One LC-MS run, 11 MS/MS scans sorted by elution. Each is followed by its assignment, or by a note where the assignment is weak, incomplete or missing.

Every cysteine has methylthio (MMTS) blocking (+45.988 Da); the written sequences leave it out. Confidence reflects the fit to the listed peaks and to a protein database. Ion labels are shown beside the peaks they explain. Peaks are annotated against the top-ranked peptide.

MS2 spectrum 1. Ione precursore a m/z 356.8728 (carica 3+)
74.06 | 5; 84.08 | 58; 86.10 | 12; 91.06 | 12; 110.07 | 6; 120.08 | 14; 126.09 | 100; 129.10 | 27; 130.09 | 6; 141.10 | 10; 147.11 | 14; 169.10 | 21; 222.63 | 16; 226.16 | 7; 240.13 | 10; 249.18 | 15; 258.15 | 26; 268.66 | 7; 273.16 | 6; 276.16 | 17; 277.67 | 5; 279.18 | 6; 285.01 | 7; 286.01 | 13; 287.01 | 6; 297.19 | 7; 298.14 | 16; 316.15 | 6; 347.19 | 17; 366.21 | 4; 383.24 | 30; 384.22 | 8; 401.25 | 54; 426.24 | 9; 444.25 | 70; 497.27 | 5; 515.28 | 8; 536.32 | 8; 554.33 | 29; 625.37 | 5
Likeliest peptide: unassigned

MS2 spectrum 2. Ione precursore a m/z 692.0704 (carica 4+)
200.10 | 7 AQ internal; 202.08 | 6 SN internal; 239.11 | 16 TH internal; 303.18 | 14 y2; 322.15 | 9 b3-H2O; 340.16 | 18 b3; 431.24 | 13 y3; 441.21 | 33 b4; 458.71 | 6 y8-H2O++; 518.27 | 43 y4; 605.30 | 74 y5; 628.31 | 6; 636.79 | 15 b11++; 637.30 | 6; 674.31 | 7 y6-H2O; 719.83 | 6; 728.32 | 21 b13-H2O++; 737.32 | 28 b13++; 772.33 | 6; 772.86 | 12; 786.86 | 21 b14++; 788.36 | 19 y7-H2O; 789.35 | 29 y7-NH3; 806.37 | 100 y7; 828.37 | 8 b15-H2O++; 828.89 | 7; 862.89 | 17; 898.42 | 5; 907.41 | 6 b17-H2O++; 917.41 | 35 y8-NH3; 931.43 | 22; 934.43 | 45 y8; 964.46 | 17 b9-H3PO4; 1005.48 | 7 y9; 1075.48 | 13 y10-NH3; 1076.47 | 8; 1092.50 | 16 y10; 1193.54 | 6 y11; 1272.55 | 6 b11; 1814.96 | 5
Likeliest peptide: TTHTPNRSS(ph)PLSNVTSAQNSSSQQR, fair, 75%; alternatively TTHTPNRS(ph)SPLSNVTSAQNSSSQQR, speculative, 20%

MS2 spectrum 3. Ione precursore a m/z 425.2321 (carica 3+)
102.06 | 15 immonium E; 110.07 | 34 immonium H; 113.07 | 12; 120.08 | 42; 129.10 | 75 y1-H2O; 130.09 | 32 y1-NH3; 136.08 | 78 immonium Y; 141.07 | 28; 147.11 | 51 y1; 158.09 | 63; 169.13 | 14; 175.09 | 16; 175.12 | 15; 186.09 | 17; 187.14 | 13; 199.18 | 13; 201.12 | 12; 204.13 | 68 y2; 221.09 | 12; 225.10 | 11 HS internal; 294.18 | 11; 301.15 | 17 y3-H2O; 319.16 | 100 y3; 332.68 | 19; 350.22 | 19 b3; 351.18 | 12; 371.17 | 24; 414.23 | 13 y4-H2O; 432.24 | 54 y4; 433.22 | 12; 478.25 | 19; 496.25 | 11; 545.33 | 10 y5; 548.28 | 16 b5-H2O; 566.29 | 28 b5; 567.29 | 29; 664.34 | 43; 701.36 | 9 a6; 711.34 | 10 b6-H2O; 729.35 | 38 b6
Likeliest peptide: LVHSEYLIN(deam)GK, firm, 99%

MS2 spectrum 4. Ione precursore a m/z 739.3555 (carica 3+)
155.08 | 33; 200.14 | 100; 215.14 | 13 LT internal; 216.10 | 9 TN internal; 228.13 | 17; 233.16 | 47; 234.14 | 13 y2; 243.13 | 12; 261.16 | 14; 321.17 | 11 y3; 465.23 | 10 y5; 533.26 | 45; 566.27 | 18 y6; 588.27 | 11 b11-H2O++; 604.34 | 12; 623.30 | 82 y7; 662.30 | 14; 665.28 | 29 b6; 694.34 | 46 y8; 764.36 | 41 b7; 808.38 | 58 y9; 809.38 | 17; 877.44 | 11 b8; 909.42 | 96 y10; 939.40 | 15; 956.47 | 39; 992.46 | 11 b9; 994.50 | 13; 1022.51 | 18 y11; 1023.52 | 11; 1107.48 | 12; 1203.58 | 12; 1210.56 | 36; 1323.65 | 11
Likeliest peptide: KNN(deam)GSYVLDNSLTNAGTGSSSK as its M+1 isotope, fair, 70%; alternatively KN(deam)NGSYVLDNSLTNAGTGSSSK as its M+1 isotope, speculative, 15%

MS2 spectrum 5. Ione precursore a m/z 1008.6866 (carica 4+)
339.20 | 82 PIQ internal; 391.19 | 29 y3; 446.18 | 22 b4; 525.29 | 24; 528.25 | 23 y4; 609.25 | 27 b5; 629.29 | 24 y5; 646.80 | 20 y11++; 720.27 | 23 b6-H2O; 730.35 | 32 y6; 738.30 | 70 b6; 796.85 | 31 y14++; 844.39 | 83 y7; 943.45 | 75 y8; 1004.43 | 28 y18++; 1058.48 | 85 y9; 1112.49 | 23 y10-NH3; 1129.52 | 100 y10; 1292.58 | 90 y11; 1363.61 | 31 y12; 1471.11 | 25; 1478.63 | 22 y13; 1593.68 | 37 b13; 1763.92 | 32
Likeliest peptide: TSQEYEPIQWSDESQTNNDSVNDAYADVNTTHESR as its M+1 isotope, good, 95%

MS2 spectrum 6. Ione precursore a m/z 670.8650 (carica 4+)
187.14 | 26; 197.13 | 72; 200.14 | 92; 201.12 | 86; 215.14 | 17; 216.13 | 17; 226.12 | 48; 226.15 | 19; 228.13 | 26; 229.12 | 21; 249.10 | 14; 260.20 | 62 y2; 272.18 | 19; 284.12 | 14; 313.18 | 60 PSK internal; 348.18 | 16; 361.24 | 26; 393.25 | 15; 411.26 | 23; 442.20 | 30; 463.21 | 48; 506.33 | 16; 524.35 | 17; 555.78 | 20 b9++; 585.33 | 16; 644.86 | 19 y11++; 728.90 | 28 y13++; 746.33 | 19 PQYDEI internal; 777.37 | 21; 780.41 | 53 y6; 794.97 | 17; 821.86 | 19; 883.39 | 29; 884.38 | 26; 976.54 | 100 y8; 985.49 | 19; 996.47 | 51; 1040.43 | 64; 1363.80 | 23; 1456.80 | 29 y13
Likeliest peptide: VKPQYDEIHIPAPSKPVIDYELK as its M+1 isotope, good, 90%

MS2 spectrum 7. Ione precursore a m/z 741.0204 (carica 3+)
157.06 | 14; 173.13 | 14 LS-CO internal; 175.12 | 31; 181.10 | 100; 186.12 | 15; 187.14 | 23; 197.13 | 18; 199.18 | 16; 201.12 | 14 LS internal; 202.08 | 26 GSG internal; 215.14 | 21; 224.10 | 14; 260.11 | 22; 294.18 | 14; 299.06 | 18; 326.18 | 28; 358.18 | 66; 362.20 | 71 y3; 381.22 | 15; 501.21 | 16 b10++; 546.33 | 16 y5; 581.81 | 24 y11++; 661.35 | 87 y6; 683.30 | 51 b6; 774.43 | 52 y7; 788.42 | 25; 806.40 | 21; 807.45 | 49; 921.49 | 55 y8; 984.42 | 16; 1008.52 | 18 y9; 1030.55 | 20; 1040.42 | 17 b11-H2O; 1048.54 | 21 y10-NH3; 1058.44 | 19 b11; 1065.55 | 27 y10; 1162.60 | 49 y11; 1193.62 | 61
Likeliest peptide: SEHSELSSGSGPGSFLDALSQK as its M+1 isotope, good, 90%

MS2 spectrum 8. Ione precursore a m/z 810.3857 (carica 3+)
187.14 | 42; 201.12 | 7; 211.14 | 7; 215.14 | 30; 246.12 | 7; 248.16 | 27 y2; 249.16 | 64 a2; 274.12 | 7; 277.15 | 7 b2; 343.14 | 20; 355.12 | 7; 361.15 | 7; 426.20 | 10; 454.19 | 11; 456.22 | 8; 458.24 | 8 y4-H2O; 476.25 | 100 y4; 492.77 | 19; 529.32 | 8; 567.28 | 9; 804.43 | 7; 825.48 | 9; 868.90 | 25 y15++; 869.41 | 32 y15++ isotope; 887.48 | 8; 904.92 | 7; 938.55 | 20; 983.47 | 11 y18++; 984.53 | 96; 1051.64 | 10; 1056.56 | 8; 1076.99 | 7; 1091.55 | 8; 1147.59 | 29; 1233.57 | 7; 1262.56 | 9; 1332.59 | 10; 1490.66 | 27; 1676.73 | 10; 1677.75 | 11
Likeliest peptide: LYWGTAPTGRPHCGYFVPMTK as its M+1 isotope, good, 90%

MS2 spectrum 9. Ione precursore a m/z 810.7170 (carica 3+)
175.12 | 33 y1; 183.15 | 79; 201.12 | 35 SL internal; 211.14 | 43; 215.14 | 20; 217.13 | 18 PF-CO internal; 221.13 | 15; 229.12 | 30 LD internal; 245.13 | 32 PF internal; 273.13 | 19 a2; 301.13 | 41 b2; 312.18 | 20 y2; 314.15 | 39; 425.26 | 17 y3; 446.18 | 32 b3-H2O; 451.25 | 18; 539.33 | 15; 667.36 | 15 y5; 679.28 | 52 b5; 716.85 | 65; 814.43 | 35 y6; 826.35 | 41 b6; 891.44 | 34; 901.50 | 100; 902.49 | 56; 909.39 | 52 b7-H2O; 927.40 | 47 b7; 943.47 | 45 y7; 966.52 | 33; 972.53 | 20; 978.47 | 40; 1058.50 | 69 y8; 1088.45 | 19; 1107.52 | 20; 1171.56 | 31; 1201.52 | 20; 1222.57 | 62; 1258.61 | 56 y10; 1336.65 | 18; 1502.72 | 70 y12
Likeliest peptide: HYYSQFTPFSLDEFNQIHR as its M+1 isotope, firm, 99%

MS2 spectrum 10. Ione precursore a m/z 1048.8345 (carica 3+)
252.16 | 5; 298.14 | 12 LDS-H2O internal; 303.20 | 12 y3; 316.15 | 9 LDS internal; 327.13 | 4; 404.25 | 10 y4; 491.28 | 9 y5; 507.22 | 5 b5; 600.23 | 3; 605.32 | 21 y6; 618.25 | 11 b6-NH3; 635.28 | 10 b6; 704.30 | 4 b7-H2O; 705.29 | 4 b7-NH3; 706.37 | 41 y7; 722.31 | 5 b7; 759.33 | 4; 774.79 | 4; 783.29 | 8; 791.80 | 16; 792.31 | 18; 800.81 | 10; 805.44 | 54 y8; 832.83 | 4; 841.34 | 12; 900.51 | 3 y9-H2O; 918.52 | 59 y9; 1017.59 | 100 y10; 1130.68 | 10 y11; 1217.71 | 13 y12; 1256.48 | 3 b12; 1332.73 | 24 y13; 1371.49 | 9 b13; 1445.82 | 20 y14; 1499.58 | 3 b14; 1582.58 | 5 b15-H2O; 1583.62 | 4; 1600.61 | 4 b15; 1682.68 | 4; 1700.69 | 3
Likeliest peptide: FTGSNQSN(deam)GSM(ox)QDQTVLDSIVIVTNSTGVK, good, 85%; alternatively FTGSNQSNGSM(ox)Q(deam)DQTVLDSIVIVTNSTGVK, speculative, 5%

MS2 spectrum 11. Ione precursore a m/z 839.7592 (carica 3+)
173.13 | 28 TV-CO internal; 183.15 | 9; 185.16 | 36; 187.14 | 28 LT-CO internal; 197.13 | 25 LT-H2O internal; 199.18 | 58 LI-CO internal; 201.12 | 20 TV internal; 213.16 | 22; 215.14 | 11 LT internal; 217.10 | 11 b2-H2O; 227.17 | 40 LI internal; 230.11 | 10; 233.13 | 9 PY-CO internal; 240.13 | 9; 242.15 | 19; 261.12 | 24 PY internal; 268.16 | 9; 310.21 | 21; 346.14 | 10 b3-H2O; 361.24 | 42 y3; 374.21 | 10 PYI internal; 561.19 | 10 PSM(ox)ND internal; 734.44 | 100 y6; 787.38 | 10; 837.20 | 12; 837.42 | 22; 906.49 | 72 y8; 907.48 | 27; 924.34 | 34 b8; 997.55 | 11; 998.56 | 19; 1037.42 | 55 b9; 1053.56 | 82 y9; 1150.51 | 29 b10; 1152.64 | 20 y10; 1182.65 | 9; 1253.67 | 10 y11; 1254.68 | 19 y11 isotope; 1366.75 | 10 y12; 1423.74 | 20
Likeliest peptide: FSEPSM(ox)NDLILTVFGDPYITLK as its M+1 isotope, good, 90%

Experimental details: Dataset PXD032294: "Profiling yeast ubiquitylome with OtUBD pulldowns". Organism of origin: Saccharomyces cerevisiae. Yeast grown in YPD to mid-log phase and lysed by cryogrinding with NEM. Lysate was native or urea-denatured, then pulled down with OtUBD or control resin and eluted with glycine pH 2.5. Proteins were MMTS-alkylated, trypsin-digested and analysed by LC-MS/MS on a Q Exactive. Conditions of this sample: material: whole cell lysate, affinity pulldown eluate; medium: YPD; time: mid-exponential phase. Cleavage enzyme: trypsin. Instrument of acquisition: Q Exactive.